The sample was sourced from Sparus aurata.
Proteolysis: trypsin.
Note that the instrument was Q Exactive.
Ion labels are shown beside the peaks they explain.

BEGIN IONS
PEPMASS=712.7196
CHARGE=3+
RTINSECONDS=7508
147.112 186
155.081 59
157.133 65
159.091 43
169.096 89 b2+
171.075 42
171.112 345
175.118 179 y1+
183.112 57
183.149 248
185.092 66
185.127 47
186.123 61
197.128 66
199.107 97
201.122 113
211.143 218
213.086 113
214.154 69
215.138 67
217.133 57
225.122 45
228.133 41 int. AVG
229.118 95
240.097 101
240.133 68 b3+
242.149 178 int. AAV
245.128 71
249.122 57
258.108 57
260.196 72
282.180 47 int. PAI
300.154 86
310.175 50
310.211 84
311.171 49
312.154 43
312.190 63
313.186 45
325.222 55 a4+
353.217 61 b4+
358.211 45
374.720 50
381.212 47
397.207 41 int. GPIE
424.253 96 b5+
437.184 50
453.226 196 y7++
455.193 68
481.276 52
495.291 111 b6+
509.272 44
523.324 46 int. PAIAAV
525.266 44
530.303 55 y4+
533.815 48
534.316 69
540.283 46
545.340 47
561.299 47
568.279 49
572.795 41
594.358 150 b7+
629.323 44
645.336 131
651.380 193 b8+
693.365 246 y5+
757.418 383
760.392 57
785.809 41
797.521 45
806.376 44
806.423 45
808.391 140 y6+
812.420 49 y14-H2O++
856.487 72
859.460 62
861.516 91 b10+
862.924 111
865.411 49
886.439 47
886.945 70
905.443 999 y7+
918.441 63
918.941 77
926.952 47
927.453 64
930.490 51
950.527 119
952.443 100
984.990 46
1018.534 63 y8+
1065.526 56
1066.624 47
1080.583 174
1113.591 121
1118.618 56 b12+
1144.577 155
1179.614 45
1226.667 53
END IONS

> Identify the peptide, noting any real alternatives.
* APAIAAVGPIEQLPDYNQIR [99%]

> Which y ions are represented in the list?
y1, y4, y5, y6, y7 and y8.

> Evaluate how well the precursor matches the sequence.
The theoretical value, m/z 712.7198, yields a relative error of -0.2 ppm.

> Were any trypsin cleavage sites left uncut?
No, none.

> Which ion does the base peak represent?
It is y7+ at m/z 905.443: the last 7 residues (PDYNQIR), charge 1+.